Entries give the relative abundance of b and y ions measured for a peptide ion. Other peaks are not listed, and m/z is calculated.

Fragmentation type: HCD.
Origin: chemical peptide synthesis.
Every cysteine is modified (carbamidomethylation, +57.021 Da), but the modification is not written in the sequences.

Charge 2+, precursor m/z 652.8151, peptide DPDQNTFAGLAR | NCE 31
	175.119 (323) "y1"
	213.087 (625) "b2"
	246.156 (292) "y2"
	317.687 (7) "y6^2"
	328.114 (568) "b3"
	359.240 (84) "y3"
	368.211 (5) "y7^2"
	416.262 (644) "y4"
	456.173 (309) "b4"
	487.299 (735) "y5"
	489.262 (25) "y9^2"
	546.775 (11) "y10^2"
	570.215 (121) "b5"
	595.302 (236) "y11^2"
	634.367 (780) "y6"
	671.263 (72) "b6"
	735.415 (720) "y7"
	818.332 (27) "b7"
	849.458 (999) "y8"
	889.369 (18) "b8"
	946.390 (12) "b9"
	977.516 (372) "y9"
	1059.474 (13) "b10"
	1092.543 (327) "y10"
	1130.511 (4) "b11"
	1189.596 (6) "y11"

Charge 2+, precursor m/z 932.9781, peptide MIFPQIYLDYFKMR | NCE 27
	245.132 (307) "b2"
	306.159 (34) "y2"
	392.200 (96) "b3"
	730.396 (44) "b6"
	737.382 (999) "y11^2"
	744.386 (81) "y5"
	810.916 (534) "y12^2"
	859.413 (108) "y6"
	893.459 (40) "b7"
	972.497 (124) "y7"
	1135.560 (336) "y8"
	1248.645 (173) "y9"
	1376.703 (48) "y10"
	1473.756 (382) "y11"
	1620.824 (51) "y12"

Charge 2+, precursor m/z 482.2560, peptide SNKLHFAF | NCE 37
	166.086 (999) "y1"
	202.082 (164) "b2"
	237.123 (365) "y2"
	290.664 (192) "b5^2"
	330.177 (57) "b3"
	364.198 (112) "b6^2"
	443.261 (139) "b4"
	521.251 (183) "y4"
	580.320 (639) "b5"
	634.335 (63) "y5"
	727.389 (43) "b6"
	762.430 (69) "y6"

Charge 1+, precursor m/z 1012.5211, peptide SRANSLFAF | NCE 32
	244.140 (466) "b2"
	384.192 (345) "y3"
	429.220 (393) "b4"
	516.253 (814) "b5"
	584.308 (622) "y5"
	629.337 (458) "b6"
	776.405 (564) "b7"
	847.442 (999) "b8"

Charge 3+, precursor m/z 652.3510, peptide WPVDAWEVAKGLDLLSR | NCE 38
	175.119 (161) "y1"
	262.151 (53) "y2"
	284.139 (37) "b2"
	375.235 (85) "y3"
	451.277 (81) "y8^2"
	486.795 (54) "y9^2"
	488.319 (459) "y4"
	536.330 (72) "y10^2"
	569.272 (93) "b5"
	600.851 (60) "y11^2"
	603.346 (210) "y5"
	693.891 (94) "y12^2"
	716.430 (110) "y6"
	729.409 (84) "y13^2"
	773.452 (999) "y7"
	786.923 (151) "y14^2"
	836.457 (69) "y15^2"
	884.394 (15) "b7"
	884.983 (103) "y16^2"
	901.547 (404) "y8"
	972.584 (640) "y9"
	1071.652 (304) "y10"
	1200.695 (263) "y11"
	1386.774 (64) "y12"
	1457.811 (12) "y13"
	1572.838 (16) "y14"

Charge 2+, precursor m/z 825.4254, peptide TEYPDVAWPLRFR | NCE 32
	175.119 (136) "y1"
	231.098 (309) "b2"
	322.187 (51) "y2"
	394.161 (75) "b3"
	437.756 (45) "y6^2"
	473.275 (46) "y7^2"
	478.288 (12) "y3"
	491.214 (5) "b4"
	522.809 (999) "y8^2"
	591.373 (11) "y4"
	606.241 (19) "b5"
	628.849 (470) "y10^2"
	688.425 (158) "y5"
	705.309 (24) "b6"
	710.380 (774) "y11^2"
	774.902 (31) "y12^2"
	776.346 (28) "b7"
	874.505 (76) "y6"
	945.542 (83) "y7"
	962.425 (18) "b8"
	1044.610 (48) "y8"
	1159.637 (30) "y9"
	1256.690 (105) "y10"
	1328.663 (20) "b11"
	1419.753 (5) "y11"
	1475.732 (23) "b12"

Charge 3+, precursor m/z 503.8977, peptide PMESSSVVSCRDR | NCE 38
	175.119 (472) "y1"
	229.101 (156) "b2"
	290.146 (71) "y2"
	347.158 (22) "y5^2"
	358.143 (56) "b3"
	396.693 (49) "y6^2"
	446.227 (62) "y7^2"
	489.743 (84) "y8^2"
	533.259 (161) "y9^2"
	576.775 (701) "y10^2"
	606.278 (11) "y4"
	641.296 (943) "y11^2"
	693.310 (42) "y5"
	706.816 (999) "y12^2"
	792.378 (62) "y6"

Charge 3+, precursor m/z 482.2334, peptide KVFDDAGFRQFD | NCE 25
	134.045 (507) "y1"
	228.171 (51) "b2"
	245.637 (9) "b4^2"
	281.113 (170) "y2"
	303.150 (73) "b5^2"
	338.669 (83) "b6^2"
	356.674 (58) "y5^2"
	367.179 (28) "b7^2"
	375.239 (52) "b3"
	385.185 (137) "y6^2"
	409.172 (22) "y3"
	420.704 (37) "y7^2"
	490.266 (142) "b4"
	518.764 (149) "b9^2"
	565.273 (338) "y4"
	582.793 (803) "b10^2"
	605.293 (999) "b5"
	656.328 (400) "b11^2"
	676.330 (148) "b6"
	712.341 (247) "y5"
	733.352 (203) "b7"
	769.363 (552) "y6"
	840.400 (23) "y7"
	880.420 (6) "b8"
	1036.521 (16) "b9"
	1164.580 (5) "b10"

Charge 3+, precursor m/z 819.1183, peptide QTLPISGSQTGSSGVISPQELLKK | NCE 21
	147.113 (11) "y1"
	230.114 (219) "b2"
	343.198 (205) "b3"
	388.292 (8) "y3"
	428.269 (14) "y7^2"
	440.250 (9) "b4"
	471.785 (47) "y8^2"
	528.327 (34) "y9^2"
	553.334 (25) "b5"
	606.372 (10) "y11^2"
	640.366 (12) "b6"
	721.914 (13) "y14^2"
	772.438 (25) "y15^2"
	836.467 (33) "y16^2"
	855.530 (30) "y7"
	879.983 (27) "y17^2"
	908.494 (190) "y18^2"
	942.562 (53) "y8"
	952.010 (481) "y19^2"
	1008.552 (68) "y20^2"
	1055.646 (44) "y9"
	1057.079 (999) "y21^2"
	1113.621 (145) "y22^2"
	1164.145 (24) "y23^2"
	1301.633 (9) "b14"

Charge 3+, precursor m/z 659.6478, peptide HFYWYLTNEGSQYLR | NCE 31
	175.119 (245) "y1"
	285.135 (347) "b2"
	288.203 (119) "y2"
	290.166 (12) "y4^2"
	317.642 (23) "b4^2"
	333.682 (10) "y5^2"
	399.174 (22) "b5^2"
	426.714 (8) "y7^2"
	448.198 (215) "b3"
	451.266 (237) "y3"
	455.716 (19) "b6^2"
	483.736 (21) "y8^2"
	506.240 (52) "b7^2"
	534.259 (15) "y9^2"
	579.325 (184) "y4"
	627.783 (46) "b9^2"
	634.277 (372) "b4"
	666.357 (281) "y5"
	723.378 (999) "y6"
	797.341 (715) "b5"
	852.421 (378) "y7"
	910.425 (267) "b6"
	966.464 (401) "y8"
	1011.472 (52) "b7"
	1067.512 (254) "y9"
	1125.515 (19) "b8"
	1180.596 (27) "y10"

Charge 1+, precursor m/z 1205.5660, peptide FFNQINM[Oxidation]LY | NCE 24
	295.144 (11) "b2"
	409.187 (33) "b3"
	442.201 (34) "y3"
	537.246 (311) "b4"
	556.244 (425) "y4"
	650.330 (571) "b5"
	669.328 (206) "y5"
	764.373 (232) "b6"
	797.386 (154) "y6"
	911.408 (874) "b7"
	911.429 (874) "y7"
	1024.492 (999) "b8"
	1058.498 (25) "y8"

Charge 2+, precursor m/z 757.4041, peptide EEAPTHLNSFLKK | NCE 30
	147.113 (276) "y1"
	259.092 (253) "b2"
	275.208 (320) "y2"
	330.130 (117) "b3"
	388.292 (119) "y3"
	427.182 (206) "b4"
	493.793 (220) "y8^2"
	535.360 (65) "y4"
	544.317 (73) "y9^2"
	592.843 (999) "y10^2"
	628.362 (774) "y11^2"
	665.289 (79) "b6"
	684.351 (63) "b12^2"
	692.883 (143) "y12^2"
	736.435 (193) "y6"
	778.373 (95) "b7"
	849.519 (277) "y7"
	986.578 (239) "y8"
	1087.626 (102) "y9"
	1126.516 (128) "b10"
	1184.679 (434) "y10"
	1239.600 (309) "b11"
	1255.716 (126) "y11"